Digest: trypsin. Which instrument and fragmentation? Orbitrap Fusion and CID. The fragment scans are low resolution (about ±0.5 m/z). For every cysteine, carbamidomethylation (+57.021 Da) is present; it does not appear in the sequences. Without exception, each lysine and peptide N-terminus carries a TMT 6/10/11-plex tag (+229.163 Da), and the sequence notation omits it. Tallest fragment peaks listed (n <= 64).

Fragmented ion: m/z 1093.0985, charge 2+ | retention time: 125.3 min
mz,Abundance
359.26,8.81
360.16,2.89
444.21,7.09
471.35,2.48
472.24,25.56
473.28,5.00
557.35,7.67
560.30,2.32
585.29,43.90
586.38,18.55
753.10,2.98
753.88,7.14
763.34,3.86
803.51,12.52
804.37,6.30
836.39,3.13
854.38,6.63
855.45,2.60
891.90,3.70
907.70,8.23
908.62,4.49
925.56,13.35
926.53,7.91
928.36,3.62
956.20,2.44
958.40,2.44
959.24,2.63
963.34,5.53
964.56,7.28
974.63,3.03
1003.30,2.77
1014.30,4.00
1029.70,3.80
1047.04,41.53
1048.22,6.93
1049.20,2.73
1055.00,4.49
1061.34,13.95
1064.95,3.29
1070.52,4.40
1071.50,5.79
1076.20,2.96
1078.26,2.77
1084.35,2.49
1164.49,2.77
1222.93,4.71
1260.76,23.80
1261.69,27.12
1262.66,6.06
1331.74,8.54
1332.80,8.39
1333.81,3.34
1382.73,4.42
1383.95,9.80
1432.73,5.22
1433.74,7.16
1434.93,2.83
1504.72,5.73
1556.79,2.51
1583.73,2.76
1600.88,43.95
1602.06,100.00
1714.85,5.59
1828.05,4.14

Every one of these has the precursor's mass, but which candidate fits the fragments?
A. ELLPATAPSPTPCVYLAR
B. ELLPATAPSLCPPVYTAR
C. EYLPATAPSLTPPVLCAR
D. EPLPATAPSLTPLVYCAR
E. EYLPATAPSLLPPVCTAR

Answer: B (ELLPATAPSLCPPVYTAR).

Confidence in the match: near certain
Assignments: y15 (1600.88) | b3 (585.29) | b2 (472.24) | y11 (1260.76) | b3 M+1 (586.38) | b7 (925.56) | y7 (803.51) | b1 (359.26) | y12 (1331.74) | y12 M+1 (1332.80) | b7-H2O (907.70) | b7 M+1 (926.53) | a3 (557.35) | a2 (444.21) | b6 (854.38) | y7 M+1 (804.37) | y8 (963.34) | y13 (1432.73) | b2 M+1 (473.28) | b10 (1222.93) | b7-H2O M+1 (908.62) | b11 (1382.73) | b1 M+1 (360.16) | b6 M+1 (855.45) | precursor-H2O++ (1084.35)